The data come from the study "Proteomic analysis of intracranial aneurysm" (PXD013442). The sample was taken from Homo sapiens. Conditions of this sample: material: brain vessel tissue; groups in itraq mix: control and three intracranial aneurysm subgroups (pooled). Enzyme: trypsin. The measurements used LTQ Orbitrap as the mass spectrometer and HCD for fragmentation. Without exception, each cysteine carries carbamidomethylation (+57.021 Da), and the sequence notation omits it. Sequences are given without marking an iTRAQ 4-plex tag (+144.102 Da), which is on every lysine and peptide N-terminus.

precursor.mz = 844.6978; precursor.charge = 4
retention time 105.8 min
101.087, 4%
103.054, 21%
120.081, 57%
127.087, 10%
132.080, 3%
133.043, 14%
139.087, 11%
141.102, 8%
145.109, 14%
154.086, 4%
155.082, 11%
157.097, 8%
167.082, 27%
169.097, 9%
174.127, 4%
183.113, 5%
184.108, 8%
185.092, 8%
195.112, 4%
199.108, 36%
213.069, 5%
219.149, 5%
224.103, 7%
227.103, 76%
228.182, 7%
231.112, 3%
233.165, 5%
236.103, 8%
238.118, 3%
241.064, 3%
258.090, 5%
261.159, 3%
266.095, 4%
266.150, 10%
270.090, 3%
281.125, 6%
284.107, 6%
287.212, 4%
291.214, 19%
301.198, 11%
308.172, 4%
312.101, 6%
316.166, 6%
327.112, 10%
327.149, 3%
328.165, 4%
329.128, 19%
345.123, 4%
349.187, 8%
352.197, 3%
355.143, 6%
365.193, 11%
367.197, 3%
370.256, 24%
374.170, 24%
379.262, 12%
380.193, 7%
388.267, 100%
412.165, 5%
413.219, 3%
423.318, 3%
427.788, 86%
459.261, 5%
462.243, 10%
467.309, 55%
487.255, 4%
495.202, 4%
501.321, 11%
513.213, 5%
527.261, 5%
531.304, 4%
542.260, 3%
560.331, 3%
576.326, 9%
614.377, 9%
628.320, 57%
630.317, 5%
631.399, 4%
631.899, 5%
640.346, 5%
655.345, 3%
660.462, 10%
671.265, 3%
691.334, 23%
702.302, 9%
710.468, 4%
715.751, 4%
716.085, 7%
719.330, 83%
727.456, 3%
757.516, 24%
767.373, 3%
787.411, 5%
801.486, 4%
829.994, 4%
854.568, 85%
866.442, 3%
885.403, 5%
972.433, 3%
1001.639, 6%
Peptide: YGPPCPSCPAPEFLGGPSVFLFPPKPK
ID confidence: almost certain
Theoretical neutral mass: 3374.7561 Da
Precursor mass error: +1.8 ppm
Matched intensity: 76%
Bonds covered: 14 of 26
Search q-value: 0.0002
Protein's organism: Homo sapiens
Order taken from the database: P4-C5, P6-A10, P11-L14, G16-V19, F20-L21
Fragment annotation:
ion	m/z
immonium F	120.08
internal GP-CO	127.09
immonium C(cam)	133.04
internal PA-CO	141.10
tag ion	145.11
internal GP	155.08
internal PS-CO	157.10
internal PS-H2O	167.08
internal PA	169.10
internal PS	185.09
internal PP	195.11
internal PE-CO	199.11
internal PE	227.10
internal FL-CO	233.17
internal PC	258.09
internal FL	261.16
internal PAP	266.15
y1	291.21
b1	308.17
internal CPS-H2O	327.11
internal CPA	329.13
internal CPS	345.12
internal PPC	355.14
b2	365.19
y2-H2O	370.26
internal PEF	374.17
y4++	379.26
y2	388.27
internal GPPC	412.17
y5++	427.79
b3	462.24
internal PPK	467.31
internal PEFL	487.26
y6++	501.32
internal PSCPA	513.21
internal PAPEF	542.26
internal FPPK	614.38
y8++	631.40
y8++ iso1	631.90
internal PAPEFL	655.35
y3	660.46
a5	691.33
y17+++	715.75
y17+++ iso1	716.09
b5	719.33
y4	757.52
y12++	801.49
y13++	829.99
y5	854.57
b7-H2O	885.40
y6	1001.64